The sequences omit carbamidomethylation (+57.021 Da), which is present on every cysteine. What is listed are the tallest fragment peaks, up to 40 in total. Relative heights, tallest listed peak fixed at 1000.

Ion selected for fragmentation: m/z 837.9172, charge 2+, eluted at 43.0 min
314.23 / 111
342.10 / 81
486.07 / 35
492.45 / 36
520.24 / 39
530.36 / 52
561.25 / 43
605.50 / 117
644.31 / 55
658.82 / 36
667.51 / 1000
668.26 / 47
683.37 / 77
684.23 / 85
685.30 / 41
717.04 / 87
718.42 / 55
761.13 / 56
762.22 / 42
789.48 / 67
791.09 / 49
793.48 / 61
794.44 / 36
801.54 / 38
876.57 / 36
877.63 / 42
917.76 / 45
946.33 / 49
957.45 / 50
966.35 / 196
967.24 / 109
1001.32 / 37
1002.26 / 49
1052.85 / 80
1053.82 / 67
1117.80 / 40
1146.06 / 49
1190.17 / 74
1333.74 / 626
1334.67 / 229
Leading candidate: GAGGVPSGDTSAILESTR
Posterior probability: 0.90
Calculated monoisotopic mass: 1673.8220 Da | Cleavages seen: 7 of 17 | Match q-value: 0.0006 | Protein match: Uncharacterized protein (TCDM_05355, V5BJ36) | Protein positions: 300-317 | Residues whose order the peaks leave open: G1-G4, P6-T10, E15-R18
Ions assigned: 492.45 -> y4, 605.50 -> y5, 718.42 -> y6, 789.48 -> y7, 876.57 -> y8, 1333.74 -> y13, 667.51 -> y13++, 717.04 -> y14++, 342.10 -> b5, 957.45 -> b12, 314.23 -> a5, 1334.67 -> y13 isotope

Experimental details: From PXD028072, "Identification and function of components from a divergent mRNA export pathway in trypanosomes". Organism of origin: Trypanosoma cruzi Dm28c. Sample conditions: strain: Dm28c; genotype: wild type. Cleaved with trypsin. The instrument was LTQ Orbitrap XL ETD. Fragment masses are of low resolution, good to about 0.5 m/z.